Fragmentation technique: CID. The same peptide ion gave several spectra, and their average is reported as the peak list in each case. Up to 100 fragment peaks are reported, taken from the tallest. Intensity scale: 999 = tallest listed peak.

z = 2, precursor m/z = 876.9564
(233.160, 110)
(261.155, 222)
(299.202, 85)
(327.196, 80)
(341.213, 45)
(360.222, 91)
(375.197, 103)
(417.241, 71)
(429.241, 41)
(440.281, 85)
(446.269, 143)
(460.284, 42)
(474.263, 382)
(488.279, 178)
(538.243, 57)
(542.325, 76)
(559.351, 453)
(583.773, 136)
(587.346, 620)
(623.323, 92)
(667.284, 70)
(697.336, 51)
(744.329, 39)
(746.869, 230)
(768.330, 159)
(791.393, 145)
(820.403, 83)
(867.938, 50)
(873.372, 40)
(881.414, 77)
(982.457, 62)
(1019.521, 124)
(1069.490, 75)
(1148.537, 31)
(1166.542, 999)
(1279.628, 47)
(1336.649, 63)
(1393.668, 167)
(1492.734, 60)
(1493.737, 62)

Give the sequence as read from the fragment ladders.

The precursor ion at m/z 876.9564 carries charge 2+, so its neutral mass is 1751.898 Da.

y ladder (C-terminus first), start = water + proton (19.018):
y 538.243: +519.225 = residues left unassigned
y 667.284: +129.041 = E
y 768.330: +101.046 = T
y 881.414: +113.084 = L/I
y 982.457: +101.043 = T
y 1069.490: +87.033 = S
y 1166.542: +97.052 = P
y 1279.628: +113.086 = L/I
y 1336.649: +57.021 = G
y 1393.668: +57.019 = G
y 1492.734: +99.066 = V
Taking the last y ion from MH+ leaves 260.17 = maybe F + L/I; order not shown

In the b series, reading runs from the N-terminus and begins at a proton (1.007):
b2 261.155: +260.148 = maybe F + L/I; order not shown
b3 360.222: +99.067 = V
b4 417.241: +57.019 = G
b5 474.263: +57.022 = G
b6 587.346: +113.083 = L/I

Putting the steps together: <gap 260.148>VGGLPSTLTE<gap 519.225>. This is not a full sequence. Leu and Ile weigh the same, so both are written L.

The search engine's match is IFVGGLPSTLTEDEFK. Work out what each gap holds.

260.148: IF, 260.152 by calculation
519.225: DEFK, 519.233 by calculation
Total: 1751.898 Da calculated, 1751.898 Da from the precursor.

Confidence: secure
Annotated peaks: 233.160 a2, 261.155 b2, 327.196 internal VGGL, 360.222 b3, 417.241 b4, 446.269 a5, 474.263 b5, 538.243 y4, 559.351 a6, 583.773 y10 2+, 587.346 b6, 667.284 y5, 697.336 y13 2+, 746.869 y14 2+, 768.330 y6, 820.403 y15 2+, 867.938 precursor-H2O 2+, 881.414 y7, 982.457 y8, 1069.490 y9, 1148.537 y10-H2O, 1166.542 y10, 1279.628 y11, 1336.649 y12, 1393.668 y13, 1492.734 y14, 1493.737 y14 M+1